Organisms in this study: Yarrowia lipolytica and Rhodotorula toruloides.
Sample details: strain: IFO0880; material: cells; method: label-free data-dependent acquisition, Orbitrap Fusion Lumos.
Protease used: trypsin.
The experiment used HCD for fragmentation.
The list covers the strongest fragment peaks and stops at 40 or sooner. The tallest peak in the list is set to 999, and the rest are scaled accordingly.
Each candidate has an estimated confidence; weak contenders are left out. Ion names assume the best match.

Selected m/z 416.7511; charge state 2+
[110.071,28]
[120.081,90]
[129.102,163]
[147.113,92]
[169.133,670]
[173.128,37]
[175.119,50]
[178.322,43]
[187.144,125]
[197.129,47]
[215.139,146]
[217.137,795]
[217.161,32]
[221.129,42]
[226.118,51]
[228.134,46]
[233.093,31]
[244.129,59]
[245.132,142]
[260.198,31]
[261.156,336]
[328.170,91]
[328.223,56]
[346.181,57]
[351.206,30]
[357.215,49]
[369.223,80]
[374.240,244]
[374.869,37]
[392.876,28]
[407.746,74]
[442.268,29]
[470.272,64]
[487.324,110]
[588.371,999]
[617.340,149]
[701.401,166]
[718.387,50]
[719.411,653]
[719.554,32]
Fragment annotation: 129.10 is y1-H2O, 147.11 is y1, 187.14 is int. TL-CO, 197.13 is int. TL-H2O, 215.14 is int. TL, 217.14 is a2, 228.13 is int. LN, 233.09 is int. MT, 244.13 is y2-NH3, 245.13 is b2, 261.16 is y2, 328.17 is b3-H2O, 328.22 is int. TLL, 346.18 is b3, 351.21 is y6-H2O^2, 357.22 is y3-NH3, 374.24 is y3, 407.75 is prec-H2O^2, 442.27 is int. TLLN, 487.32 is y4, 588.37 is y5, 701.40 is y6-H2O, 719.41 is y6
Likeliest peptide: IMTLLNK, 99%
Modified residues: none | Elemental formula: C37H69N9O10S | Calculated mass: 831.4888 Da | Cleavages seen: 6 of 6 | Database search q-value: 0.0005 | Measured neutral mass: 831.488 Da